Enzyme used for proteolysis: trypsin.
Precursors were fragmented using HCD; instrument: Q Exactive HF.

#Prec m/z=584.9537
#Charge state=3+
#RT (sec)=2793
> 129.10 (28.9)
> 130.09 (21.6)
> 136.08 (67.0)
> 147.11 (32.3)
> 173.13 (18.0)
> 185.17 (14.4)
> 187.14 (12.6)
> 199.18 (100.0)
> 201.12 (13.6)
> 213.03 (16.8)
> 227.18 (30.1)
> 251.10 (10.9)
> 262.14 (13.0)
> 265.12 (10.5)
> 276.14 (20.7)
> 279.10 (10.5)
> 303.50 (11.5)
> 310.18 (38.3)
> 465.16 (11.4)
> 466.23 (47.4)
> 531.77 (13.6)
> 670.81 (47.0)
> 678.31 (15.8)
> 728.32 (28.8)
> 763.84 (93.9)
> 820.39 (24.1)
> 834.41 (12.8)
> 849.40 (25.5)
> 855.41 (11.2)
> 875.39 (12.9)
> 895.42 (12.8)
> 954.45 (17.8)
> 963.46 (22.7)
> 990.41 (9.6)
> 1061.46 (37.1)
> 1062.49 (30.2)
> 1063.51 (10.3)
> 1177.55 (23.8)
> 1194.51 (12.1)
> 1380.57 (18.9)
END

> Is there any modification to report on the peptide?
No reportable modification.

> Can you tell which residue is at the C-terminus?
Lysine (K).

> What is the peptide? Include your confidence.
LLADYDVERPDFGDK
Certainty: confident, 99%
Other contenders: n/a

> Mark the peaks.
y1-H2O = 129.10 | y1-NH3 = 130.09 | immonium Y = 136.08 | y1 = 147.11 | a2 = 199.18 | b2 = 227.18 | int. DY-CO = 251.10 | y2 = 262.14 | int. DY = 279.10 | int. ADYD = 465.16 | y4 = 466.23 | y9^2 = 531.77 | y11^2 = 670.81 | y6 = 678.31 | y12^2 = 728.32 | y13^2 = 763.84 | y14^2 = 820.39 | y7 = 834.41 | y8 = 963.46 | y10 = 1177.55

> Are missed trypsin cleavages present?
Count: 0.

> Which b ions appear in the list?
b2.

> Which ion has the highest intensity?
The peak at m/z 199.18 is the ion a2, which here means the first 2 residues (LL), charge 1+, minus CO.